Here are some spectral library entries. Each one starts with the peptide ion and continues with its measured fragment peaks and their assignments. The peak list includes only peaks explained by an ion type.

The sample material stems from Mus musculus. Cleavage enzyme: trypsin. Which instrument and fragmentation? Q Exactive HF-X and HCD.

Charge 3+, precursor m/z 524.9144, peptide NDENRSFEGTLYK
120.0811	100	immonium F
129.1025	73	y1-H2O
130.0865	31	y1-NH3
136.0758	51	immonium Y
147.1130	57	y1
202.0819	17	a2
213.0500	9	b2-NH3
215.1389	7	internal TL
230.0758	19	b2
254.1502	12	internal GTL-H2O
272.1623	6	internal GTL
292.1641	10	y2-H2O
310.1763	72	y2
423.2602	18	y3
563.3176	7	y5-H2O
581.3291	54	y5
599.3001	8	y10-NH3 2+
607.8124	44	y10 2+
663.3341	12	y11-H2O 2+
663.8262	13	y11-NH3 2+
672.3329	37	y11 2+
692.3636	21	y6-H2O
699.2717	6	b6-NH3
710.3741	35	y6
729.8467	36	y12 2+
Certainty: 99%

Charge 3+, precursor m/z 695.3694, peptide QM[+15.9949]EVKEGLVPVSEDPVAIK
147.1125	13	y1
169.1330	44	internal VP-CO
197.1278	23	internal VP
259.0766	9	b2-NH3
268.1649	8	internal PVA
331.2345	9	y3
388.1183	13	b3-NH3
428.2513	9	internal KEGL
487.1879	12	b4-NH3
527.3575	59	y5
527.7919	45	y10 2+
528.2250	16	internal PVSED
642.3807	10	y6
771.4190	10	y7
818.3723	7	b7
858.4563	87	y8
957.5187	26	y9
1013.4849	11	b9-NH3
1030.5070	16	b9
1054.5739	100	y10
Certainty: 99%